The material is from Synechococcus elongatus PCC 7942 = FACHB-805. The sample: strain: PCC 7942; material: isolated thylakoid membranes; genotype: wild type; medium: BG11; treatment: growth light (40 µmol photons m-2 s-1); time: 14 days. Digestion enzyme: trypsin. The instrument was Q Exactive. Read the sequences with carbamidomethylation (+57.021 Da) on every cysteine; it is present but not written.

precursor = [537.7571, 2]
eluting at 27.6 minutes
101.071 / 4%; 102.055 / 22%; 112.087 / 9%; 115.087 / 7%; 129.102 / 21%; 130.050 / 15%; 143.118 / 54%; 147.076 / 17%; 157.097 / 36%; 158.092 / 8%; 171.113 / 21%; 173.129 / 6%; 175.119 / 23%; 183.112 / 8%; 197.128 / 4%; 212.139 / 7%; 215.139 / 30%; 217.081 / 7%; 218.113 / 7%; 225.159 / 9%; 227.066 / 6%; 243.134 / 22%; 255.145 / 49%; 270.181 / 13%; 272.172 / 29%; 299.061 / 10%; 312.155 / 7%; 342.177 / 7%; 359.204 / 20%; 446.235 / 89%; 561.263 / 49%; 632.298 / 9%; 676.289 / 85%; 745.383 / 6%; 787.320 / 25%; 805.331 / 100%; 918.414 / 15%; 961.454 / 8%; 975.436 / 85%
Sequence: VGLEDDSSPR 99%
Monoisotopic mass: 1073.4989 Da
Precursor neutral mass: 1073.500 Da
What each peak is:
- y1 +R, 175.119
- y2 +P, 272.172
- y3 +S, 359.204
- y4 +S, 446.235
- y5 +D, 561.263
- y6 +D, 676.289
- y7 +E, 805.331
- y8 +L, 918.414
- y9 +G, 975.436
- b2 +VG, 157.097
- b3 +L, 270.181
- y1-NH3, 158.092
- y2-NH3, 255.145
- y3-NH3, 342.177
- y7-H2O, 787.320
- a2, 129.102
- int. GL-CO, 143.118
- int. GL, 171.113
- int. LE-CO, 215.139
- int. LE, 243.134
- E immonium, 102.055
- R-NH3 immonium, 112.087